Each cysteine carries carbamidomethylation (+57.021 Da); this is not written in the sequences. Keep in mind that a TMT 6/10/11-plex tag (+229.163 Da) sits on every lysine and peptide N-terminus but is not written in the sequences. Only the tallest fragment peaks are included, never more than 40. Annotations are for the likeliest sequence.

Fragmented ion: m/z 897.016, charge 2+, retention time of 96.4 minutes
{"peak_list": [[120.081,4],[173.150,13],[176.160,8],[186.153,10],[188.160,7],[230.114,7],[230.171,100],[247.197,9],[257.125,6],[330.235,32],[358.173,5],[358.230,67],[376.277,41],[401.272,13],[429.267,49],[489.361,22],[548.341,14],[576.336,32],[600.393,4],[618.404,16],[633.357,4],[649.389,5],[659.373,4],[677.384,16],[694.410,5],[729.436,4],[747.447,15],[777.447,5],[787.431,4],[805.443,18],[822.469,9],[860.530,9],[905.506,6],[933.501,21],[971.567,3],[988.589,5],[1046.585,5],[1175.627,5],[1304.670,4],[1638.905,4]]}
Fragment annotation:
y1 376.277
y2 489.361
y3 618.404
y4 747.447
y5 860.530
y6 988.589
b1 358.230
b2 429.267
b3 576.336
b4 677.384
b5 805.443
b6 933.501
b7 1046.585
b8 1175.627
b9 1304.670
y3-H2O 600.393
y4-H2O 729.436
y6-NH3 971.567
b4-H2O 659.373
b5-H2O 787.431
a1 330.235
a2 401.272
a3 548.341
a4 649.389
a5 777.447
a6 905.506
internal TQ 230.114
internal QQ 257.125
internal TQQ 358.173
Imm-F 120.081
intact tag 230.171
Leading candidate: QAFTQQIEELK 0.99
Modifications: only the fixed ones | Matched intensity: 88% | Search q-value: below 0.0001 | Observed mass: 1792.017 Da

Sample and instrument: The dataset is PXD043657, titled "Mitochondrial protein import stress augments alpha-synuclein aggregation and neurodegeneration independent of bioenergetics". The biological material was derived from Mus musculus. Sample details: material: spinal cord, Triton X-100 insoluble fraction; extract: 0.5% Triton X-100 insoluble fraction. Enzymatic digestion was performed using trypsin. The mass spectrometer used for acquisition was Orbitrap Fusion Lumos.